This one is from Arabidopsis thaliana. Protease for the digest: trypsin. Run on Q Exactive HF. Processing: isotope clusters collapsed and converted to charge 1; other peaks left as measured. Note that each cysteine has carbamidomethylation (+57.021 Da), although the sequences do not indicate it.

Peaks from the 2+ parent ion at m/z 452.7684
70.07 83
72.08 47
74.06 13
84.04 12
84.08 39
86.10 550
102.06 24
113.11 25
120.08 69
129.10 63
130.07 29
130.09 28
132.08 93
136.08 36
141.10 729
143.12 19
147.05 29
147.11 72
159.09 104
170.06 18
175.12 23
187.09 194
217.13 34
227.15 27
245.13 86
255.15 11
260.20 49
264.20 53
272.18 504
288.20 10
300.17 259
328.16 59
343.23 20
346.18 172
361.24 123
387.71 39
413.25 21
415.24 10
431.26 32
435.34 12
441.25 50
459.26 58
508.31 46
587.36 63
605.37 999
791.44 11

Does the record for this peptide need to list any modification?
No, none.

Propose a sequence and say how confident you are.
* LWPFTLK (99%)

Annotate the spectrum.
70.07 is immonium P | 74.06 is immonium T | 84.08 is immonium K-NH3 | 86.10 is immonium L/I | 120.08 is immonium F | 129.10 is y1-H2O | 130.09 is y1-NH3 | 147.11 is y1 | 159.09 is immonium W | 217.13 is int PF-CO | 245.13 is int PF | 260.20 is y2 | 272.18 is a2 | 300.17 is b2 | 328.16 is int PFT-H2O | 343.23 is y3-H2O | 346.18 is int PFT | 361.24 is y3 | 387.71 is y6-NH3^2 | 459.26 is int PFTL | 508.31 is y4 | 587.36 is y5-H2O | 605.37 is y5 | 791.44 is y6